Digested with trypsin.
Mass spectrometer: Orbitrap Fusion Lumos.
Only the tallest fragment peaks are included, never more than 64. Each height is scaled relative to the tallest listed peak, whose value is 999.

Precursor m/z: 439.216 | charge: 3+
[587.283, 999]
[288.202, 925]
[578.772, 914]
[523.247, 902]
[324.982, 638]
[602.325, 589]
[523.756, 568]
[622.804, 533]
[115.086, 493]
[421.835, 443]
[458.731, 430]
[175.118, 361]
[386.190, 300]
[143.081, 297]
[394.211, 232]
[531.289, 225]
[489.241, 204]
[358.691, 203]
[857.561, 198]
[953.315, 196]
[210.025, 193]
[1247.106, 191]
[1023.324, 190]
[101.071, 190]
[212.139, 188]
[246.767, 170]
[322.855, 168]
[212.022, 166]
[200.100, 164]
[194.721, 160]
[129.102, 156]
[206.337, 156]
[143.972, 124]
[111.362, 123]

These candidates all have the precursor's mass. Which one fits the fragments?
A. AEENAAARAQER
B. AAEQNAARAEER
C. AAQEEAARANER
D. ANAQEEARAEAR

AAQEEAARANER, choice C.

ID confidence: 0.99
Peaks accounted for: 101.071 [imm Q], 115.086 [a(2)], 143.081 [b(2)], 175.118 [y(1)], 358.691 [y(6)^2], 394.211 [y(7)^2], 458.731 [y(8)^2], 489.241 [y(4)], 578.772 [y(10)-NH3^2], 587.283 [y(10)^2], 622.804 [y(11)^2]